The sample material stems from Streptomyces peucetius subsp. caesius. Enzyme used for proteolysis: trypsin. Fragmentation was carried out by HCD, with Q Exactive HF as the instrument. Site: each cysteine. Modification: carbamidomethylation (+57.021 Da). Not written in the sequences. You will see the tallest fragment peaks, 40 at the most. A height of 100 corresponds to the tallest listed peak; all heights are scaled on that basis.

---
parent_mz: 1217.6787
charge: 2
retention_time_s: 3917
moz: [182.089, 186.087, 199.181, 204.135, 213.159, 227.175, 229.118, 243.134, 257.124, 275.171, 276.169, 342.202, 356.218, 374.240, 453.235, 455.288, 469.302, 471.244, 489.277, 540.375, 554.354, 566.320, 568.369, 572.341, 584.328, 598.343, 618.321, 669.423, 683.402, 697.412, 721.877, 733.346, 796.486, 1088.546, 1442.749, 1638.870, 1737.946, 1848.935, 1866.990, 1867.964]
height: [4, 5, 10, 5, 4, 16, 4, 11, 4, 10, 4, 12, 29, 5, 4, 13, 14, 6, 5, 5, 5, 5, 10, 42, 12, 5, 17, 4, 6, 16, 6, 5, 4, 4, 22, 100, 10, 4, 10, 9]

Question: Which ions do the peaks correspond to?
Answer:
  276.169 y2 +TR
  489.277 y4 +VN
  618.321 y5 +E
  733.346 y6 +D
  1442.749 y12
  721.877 y12 2+
  1638.870 y14 +PV
  1737.946 y15 +V
  1866.990 y16 +E
  227.175 b2 +LL
  356.218 b3 +E
  469.302 b4 +L
  568.369 b5 +V
  697.412 b6 +E
  796.486 b7 +V
  199.181 a2
  540.375 a5
  669.423 a6
  213.159 int(LV)
  229.118 int(VE)
  243.134 int(LE)
  342.202 int(ELV)
  455.288 int(LELV)
  471.244 int(ELVE)

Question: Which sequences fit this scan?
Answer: LLELVEVPVPEKLLEDEVNTR - 0.99

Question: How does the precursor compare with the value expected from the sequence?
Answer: The mass error is +2.5 ppm, as the calculated m/z is 1217.6756.

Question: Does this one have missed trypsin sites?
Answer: 1 skipped, after K12.